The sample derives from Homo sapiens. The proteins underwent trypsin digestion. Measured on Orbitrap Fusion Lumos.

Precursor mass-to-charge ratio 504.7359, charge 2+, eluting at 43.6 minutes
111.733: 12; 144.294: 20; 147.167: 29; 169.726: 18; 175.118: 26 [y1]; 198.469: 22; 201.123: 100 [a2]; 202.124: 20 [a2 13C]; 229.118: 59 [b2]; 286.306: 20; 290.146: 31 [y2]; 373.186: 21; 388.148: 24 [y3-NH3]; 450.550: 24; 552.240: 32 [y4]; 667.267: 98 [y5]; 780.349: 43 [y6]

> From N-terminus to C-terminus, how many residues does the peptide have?
A total of 8 residues.

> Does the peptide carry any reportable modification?
None.

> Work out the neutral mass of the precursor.
The neutral mass is 1007.457 Da, from (m/z − 1.00728) × 2.

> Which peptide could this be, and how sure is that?
DLIDFDDR (confident, 99%)

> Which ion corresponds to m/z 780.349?
m/z: 780.349 | Ion: y6 | Description: the last 6 residues (IDFDDR), charge 1+